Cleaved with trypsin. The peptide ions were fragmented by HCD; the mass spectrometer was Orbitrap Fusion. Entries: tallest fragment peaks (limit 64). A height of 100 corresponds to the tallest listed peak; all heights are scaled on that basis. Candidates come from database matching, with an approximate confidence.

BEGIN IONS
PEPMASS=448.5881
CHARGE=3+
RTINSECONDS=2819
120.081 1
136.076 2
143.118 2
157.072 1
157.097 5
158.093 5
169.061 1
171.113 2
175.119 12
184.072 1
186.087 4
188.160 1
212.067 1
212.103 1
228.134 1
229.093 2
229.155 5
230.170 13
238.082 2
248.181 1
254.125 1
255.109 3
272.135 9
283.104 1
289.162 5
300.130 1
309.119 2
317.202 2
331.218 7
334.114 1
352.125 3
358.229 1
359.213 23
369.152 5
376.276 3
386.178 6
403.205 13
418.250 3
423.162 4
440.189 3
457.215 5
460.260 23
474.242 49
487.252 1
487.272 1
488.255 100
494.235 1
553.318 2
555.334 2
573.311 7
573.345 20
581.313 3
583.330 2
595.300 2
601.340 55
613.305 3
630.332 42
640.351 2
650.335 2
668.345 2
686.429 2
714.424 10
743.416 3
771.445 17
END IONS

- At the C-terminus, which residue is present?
  R = arginine.

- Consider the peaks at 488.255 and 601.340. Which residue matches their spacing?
  gap=113.085; residue=leucine or isoleucine (L/I); residue mass=113.084

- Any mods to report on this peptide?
  Yes. Mods: a TMT 6/10/11-plex tag on the N-terminus.

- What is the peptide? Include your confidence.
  {"[TMT6plex]-EELLGVANNR": "very high"}

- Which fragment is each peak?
  488.26 b2; 601.34 b3; 474.24 y4; 630.33 y6; 460.26 a2; 359.21 b1; 573.35 a3; 771.45 b5; 230.17 tag ion; 403.21 y3; 175.12 y1; 714.42 b4; 272.14 y2-NH3; 573.31 y5; 331.22 a1; 386.18 y3-NH3; 457.22 y4-NH3; 158.09 y1-NH3; 157.10 internal-GV; 289.16 y2; 186.09 internal-AN; 613.31 y6-NH3; 743.42 y7; 686.43 a4; 583.33 b3-H2O; 229.09 internal-NN; 171.11 internal-LG; 143.12 internal-LG-CO; 228.13 internal-GVA; 300.13 internal-ANN